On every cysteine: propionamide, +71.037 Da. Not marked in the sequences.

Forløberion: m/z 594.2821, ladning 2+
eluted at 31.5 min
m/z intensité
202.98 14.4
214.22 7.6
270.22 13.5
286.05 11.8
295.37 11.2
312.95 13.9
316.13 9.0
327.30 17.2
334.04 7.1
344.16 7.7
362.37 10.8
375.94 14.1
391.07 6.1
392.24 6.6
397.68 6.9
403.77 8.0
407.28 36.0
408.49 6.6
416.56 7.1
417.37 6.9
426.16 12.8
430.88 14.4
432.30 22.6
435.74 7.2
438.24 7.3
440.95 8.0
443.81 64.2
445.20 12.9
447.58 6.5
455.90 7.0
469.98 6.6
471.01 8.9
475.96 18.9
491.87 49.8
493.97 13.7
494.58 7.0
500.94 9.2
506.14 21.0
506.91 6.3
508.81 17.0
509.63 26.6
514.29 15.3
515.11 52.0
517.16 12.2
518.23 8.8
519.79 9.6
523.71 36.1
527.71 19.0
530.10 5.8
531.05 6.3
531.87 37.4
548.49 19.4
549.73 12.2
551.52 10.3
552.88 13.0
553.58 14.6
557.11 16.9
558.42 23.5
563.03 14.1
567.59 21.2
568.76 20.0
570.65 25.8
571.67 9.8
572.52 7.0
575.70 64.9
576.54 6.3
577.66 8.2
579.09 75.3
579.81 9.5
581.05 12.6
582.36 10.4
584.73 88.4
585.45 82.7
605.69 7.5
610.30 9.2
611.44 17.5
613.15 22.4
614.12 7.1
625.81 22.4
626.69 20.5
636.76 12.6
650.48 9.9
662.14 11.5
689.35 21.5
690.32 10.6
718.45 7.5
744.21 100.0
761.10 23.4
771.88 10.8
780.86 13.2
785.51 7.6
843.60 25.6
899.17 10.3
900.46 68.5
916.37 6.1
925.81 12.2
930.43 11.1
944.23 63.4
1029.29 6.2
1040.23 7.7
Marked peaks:
m/z 407.28: y3
m/z 426.16: b5-H2O
m/z 515.11: y9 2+
m/z 581.05: y5
m/z 585.45: precursor-H2O 2+
m/z 744.21: y6
m/z 900.46: y8
m/z 916.37: a9
m/z 944.23: b9
m/z 1029.29: y9
Ranked matches:
* ASEGVYSSYPK - 0.99
Formula: C53H78N12O19
Precursor mass error: -0.8 ppm
Explained intensity: 23%
Bonds covered: 6 of 10
Source protein: Branched-chain amino acid ABC transporter substrate-binding protein (Defa_08580, A0ABQ0E7C3)
Precursor neutral mass: 1186.550 Da
Stretches of unproven order: A1-S2, G4-V5, P10-K11

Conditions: Species of origin: Desulfovibrio falkowii. Conditions of this sample: strain: G11 (DSM 7057); material: cells; medium: heterotrophic (acetate/H2/CO2/sulphate); time: late exponential phase. enzyme=trypsin. The fragmentation method was CID, and the measurements were made on LTQ Orbitrap. Low-resolution MS/MS; allow 0.5 m/z on fragment masses.